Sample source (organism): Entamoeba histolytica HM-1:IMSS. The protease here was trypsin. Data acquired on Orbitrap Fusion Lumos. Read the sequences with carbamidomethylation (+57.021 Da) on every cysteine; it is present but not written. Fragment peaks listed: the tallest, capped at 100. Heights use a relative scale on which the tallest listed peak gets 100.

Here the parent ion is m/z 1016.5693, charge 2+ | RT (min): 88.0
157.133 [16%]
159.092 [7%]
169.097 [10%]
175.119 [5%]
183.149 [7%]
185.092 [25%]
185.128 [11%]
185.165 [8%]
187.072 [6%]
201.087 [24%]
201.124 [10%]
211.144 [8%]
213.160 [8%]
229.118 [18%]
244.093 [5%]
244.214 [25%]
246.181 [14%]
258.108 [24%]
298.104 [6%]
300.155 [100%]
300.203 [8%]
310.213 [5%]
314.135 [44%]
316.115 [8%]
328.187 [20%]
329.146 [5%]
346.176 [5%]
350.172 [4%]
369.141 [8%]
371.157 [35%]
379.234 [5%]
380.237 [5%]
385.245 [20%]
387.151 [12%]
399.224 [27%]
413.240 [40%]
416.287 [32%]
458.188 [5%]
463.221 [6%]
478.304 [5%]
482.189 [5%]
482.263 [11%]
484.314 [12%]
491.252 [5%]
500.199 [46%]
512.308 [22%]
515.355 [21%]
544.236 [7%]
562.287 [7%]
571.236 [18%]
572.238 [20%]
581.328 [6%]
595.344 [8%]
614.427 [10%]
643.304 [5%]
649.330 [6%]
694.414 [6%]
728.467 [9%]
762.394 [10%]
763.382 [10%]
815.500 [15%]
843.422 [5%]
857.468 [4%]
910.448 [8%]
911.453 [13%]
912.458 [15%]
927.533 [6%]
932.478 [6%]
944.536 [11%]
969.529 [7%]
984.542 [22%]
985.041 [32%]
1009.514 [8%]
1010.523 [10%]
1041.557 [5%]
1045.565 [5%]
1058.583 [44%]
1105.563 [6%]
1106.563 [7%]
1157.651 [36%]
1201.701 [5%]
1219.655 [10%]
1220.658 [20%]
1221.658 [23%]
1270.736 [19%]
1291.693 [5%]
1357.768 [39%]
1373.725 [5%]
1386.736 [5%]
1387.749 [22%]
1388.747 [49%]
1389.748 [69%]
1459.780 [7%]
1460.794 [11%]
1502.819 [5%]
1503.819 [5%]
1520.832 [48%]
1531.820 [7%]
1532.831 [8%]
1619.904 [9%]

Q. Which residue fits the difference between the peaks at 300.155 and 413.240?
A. The spacing of 113.085 matches leucine or isoleucine (L/I), whose residue mass is 113.084.

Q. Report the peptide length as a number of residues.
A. 19 residues long.

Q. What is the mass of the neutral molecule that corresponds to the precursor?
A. That works out to 2031.124 Da: (m/z − 1.00728) × 2.

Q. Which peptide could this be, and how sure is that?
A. ALDLVYSLVNESNVVGLVK
Probability correct: 99%

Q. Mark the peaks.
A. 157.133 -> a_2, 185.128 -> b_2, 246.181 -> y_2, 300.155 -> b_3, 328.187 -> int DLV, 350.172 -> int VYS, 385.245 -> a_4, 413.240 -> b_4, 416.287 -> y_4, 484.314 -> a_5, 491.252 -> int DLVY, 512.308 -> b_5, 515.355 -> y_5, 614.427 -> y_6, 728.467 -> y_7, 815.500 -> y_8, 944.536 -> y_9, 1041.557 -> y_10-NH3, 1058.583 -> y_10, 1157.651 -> y_11, 1270.736 -> y_12, 1357.768 -> y_13, 1502.819 -> y_14-H2O, 1503.819 -> y_14-H2O M+1, 1520.832 -> y_14, 1619.904 -> y_15

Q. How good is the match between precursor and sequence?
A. That is an error of -0.6 ppm, since the calculated m/z is 1016.5699.